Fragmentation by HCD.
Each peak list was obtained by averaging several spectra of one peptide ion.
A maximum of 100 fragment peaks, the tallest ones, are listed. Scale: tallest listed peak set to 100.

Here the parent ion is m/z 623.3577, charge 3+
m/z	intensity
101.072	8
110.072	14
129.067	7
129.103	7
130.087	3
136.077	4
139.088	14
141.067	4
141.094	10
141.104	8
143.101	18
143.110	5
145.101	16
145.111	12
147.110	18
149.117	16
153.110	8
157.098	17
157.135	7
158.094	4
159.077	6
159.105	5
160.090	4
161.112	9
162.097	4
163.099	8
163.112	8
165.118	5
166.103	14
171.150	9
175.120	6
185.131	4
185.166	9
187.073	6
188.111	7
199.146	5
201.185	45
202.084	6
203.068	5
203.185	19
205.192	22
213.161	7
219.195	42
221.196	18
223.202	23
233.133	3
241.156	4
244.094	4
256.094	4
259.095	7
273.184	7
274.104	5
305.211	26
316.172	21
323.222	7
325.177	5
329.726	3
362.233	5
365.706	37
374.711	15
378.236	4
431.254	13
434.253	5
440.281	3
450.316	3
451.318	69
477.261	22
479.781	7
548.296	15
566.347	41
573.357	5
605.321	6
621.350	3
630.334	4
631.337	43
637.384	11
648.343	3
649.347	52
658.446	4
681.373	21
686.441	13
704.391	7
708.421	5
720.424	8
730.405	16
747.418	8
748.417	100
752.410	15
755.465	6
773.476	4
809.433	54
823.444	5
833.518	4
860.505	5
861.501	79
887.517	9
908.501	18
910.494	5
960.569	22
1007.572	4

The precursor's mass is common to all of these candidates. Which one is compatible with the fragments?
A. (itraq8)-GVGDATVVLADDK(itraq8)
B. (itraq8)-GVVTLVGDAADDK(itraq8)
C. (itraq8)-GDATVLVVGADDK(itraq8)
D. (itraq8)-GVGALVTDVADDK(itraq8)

Option C, (itraq8)-GDATVLVVGADDK(itraq8). Compare the matched b and y ions: 6 for A, 7 for B, 14 for C and 6 for D.

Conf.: 99%
Identified fragments: {"101.07": "int. GA-CO", "129.07": "int. GA", "129.10": "int. VG-CO", "157.10": "int. VG", "159.08": "int. DA-CO", "171.15": "int. VV-CO", "185.17": "int. VL-CO", "187.07": "int. DA", "199.15": "int. VV", "213.16": "int. VL", "244.09": "int. GAD", "305.21": "cleaved tag", "362.23": "b1", "451.32": "y1", "477.26": "b2", "548.30": "b3", "566.35": "y2", "621.35": "a4", "631.34": "b4-H2O", "649.35": "b4", "681.37": "y3", "720.42": "a5", "730.41": "b5-H2O", "748.42": "b5", "752.41": "y4", "809.43": "y5", "861.50": "b6", "908.50": "y6", "960.57": "b7", "1007.57": "y7"}